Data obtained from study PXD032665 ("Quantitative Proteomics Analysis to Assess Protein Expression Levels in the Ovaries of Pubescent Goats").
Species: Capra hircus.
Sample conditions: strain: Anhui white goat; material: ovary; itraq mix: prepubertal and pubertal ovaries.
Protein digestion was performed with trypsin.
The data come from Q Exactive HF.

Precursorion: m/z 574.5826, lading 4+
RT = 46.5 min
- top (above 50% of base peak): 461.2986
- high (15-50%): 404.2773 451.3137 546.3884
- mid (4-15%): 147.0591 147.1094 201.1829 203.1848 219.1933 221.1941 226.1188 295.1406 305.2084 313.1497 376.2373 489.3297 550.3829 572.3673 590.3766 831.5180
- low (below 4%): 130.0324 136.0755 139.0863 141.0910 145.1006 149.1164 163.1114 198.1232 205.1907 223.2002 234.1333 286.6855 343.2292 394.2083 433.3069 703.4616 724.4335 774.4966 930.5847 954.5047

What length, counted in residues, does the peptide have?
Length: 16 residues.

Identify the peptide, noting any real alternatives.
(+304.21)-AITIAGVPQSVTEC(+71.04)VK(+304.21), 0.90

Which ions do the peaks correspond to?
y1 = 451.3137, b3 = 590.3766, b3-H2O = 572.3673, b6 = 831.5180, tag ion = 305.2084, b2 = 489.3297, int PQS = 313.1497, y2 = 550.3829, b4 = 703.4616, b7 = 930.5847, y3 = 724.4335, b5 = 774.4966, y1-H2O = 433.3069

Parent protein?
K Homology domain-containing protein (A0A8C2NW77), residues 145 to 160 (shared; other genes: 3).

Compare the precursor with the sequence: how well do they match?
By calculation the m/z is 574.5855, which means an error of -5.1 ppm.

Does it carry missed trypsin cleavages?
None present.

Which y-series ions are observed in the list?
y1, y2 and y3.